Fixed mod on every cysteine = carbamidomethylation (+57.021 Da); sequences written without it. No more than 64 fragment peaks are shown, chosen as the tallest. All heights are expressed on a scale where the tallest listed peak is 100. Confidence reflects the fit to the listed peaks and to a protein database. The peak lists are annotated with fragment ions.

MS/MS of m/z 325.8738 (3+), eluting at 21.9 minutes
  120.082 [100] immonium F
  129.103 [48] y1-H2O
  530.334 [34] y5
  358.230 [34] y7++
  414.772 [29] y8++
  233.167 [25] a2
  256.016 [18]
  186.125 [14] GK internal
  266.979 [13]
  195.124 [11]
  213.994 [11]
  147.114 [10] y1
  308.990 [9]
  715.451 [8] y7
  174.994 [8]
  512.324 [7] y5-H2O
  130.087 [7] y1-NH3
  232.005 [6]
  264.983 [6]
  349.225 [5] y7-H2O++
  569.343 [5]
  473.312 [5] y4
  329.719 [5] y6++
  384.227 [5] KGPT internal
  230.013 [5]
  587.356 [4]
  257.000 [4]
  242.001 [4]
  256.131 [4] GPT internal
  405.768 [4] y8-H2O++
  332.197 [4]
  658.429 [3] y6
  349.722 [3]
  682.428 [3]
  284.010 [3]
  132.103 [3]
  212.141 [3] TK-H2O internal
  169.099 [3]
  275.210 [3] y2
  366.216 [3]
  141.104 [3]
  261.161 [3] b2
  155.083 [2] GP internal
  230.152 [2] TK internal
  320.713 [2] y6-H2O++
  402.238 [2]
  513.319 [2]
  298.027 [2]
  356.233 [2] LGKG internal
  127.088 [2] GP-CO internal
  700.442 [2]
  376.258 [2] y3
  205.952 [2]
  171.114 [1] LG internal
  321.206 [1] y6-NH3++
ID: FLGKGPTKK
Estimated confidence: very strong, 99%
Lower-ranked matches: nothing close
Modifications: none
Molecular formula: C46H78N12O11
Monoisotopic mass: 974.5913 Da
Precursor error: +8.5 ppm
Bonds covered: 8 of 8
Organism: Homo sapiens
Observed mass: 974.600 Da
Residues the ladder does not order: none

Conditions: Derived from Homo sapiens. Fragment ions were generated by HCD.